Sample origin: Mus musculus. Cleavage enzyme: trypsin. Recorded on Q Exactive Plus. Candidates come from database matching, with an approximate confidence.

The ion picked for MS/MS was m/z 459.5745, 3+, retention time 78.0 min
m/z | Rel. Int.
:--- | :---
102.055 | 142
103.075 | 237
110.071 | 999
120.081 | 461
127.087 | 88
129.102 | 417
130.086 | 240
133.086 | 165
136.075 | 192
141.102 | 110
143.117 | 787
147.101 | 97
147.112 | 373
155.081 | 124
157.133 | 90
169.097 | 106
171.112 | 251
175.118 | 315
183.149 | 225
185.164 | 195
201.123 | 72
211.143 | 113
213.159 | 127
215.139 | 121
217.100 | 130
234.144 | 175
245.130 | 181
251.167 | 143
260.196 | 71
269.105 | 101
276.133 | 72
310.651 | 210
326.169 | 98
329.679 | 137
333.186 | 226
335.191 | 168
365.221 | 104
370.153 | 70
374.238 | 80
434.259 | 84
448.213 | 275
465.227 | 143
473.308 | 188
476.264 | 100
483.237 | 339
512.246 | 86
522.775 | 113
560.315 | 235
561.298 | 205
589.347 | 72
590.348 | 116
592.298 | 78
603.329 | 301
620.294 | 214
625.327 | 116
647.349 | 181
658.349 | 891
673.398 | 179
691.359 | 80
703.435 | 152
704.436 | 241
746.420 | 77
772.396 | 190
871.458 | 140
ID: HMTIHVPLDASR [confident, 99%]
Molecular formula: C59H97N19O17S
Mass error: -1.0 ppm
Explained intensity: 34%
Bond coverage: 9 of 11
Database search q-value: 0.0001
Measured neutral mass: 1375.702 Da
Order taken from the database: H1-M2, A10-S11
Matched peaks:
y1	175.118
y3	333.186
y4	448.213
y5	561.298
y6	658.349
y6^2	329.679
b2	269.105
b3	370.153
b4	483.237
b5	620.294
b5^2	310.651
b4-H2O	465.227
a5	592.298
PLD internal	326.169
immonium H	110.071